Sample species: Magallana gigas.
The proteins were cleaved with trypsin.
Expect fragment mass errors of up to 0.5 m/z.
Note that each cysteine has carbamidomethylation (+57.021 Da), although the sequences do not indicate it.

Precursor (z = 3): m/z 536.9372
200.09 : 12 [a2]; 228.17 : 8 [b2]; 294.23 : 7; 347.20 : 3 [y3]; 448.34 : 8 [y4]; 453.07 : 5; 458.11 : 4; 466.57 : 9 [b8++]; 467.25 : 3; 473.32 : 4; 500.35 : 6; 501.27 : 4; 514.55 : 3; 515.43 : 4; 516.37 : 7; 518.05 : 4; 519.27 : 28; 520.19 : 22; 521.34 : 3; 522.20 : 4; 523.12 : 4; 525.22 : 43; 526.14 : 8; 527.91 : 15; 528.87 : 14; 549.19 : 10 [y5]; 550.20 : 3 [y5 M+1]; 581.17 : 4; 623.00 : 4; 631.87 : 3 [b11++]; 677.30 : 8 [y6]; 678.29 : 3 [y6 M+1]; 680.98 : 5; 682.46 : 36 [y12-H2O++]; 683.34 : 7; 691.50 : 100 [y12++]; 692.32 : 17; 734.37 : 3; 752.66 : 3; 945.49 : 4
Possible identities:
1. NIGDKQYLQTTGDR [0.90]
Modifications: none; Chemical formula: C67H109N21O25; Theoretical neutral mass: 1607.7903 Da; Precursor mass error: -0.4 ppm; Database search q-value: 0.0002; Observed mass: 1607.790 Da; Residues the ladder does not order: N1-I2, G3-L8, G12-R14